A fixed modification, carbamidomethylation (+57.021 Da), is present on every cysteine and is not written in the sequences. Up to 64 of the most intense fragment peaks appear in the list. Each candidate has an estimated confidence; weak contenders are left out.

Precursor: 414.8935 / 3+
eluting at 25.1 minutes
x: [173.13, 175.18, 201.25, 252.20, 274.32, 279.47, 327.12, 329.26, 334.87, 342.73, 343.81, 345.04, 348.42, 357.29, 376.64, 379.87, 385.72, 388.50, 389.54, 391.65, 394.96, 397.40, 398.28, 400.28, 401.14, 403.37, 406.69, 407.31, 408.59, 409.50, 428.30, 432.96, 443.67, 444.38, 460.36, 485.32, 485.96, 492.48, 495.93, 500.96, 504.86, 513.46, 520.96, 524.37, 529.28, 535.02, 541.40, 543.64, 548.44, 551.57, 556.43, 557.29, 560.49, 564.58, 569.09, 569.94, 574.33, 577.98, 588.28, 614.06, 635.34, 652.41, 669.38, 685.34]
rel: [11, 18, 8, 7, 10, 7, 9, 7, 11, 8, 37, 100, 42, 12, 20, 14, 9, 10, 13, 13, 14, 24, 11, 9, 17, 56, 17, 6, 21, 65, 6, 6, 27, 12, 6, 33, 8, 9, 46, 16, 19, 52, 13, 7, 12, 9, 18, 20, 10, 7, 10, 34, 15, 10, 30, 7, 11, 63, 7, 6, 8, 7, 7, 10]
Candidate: AERAEQQRVR
Confidence in the match: 99%
Precursor error: -0.2 ppm; Explained intensity: 23%; Cleavages seen: 8 of 9; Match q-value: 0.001; Protein match: Troponin T, slow skeletal muscle (TNNT1, A0ABM5GQ14); Species: Pogona vitticeps
What each peak is: y1 = 175.18, y2 = 274.32, y5^2 = 343.81, y7^2 = 443.67, y8^3 = 348.42, b2 = 201.25, b4 = 428.30, b5 = 557.29, b6 = 685.34, b7^2 = 407.31, b8^2 = 485.32, b9^2 = 535.02, y5-NH3 = 669.38, a2 = 173.13, a3 = 329.26

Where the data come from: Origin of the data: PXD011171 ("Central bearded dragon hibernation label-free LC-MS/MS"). The sample derives from Pogona vitticeps. Proteolytic enzyme: trypsin. Instrument for these spectra: Orbitrap Fusion Lumos. MS2 resolution: low (0.5 m/z tolerance).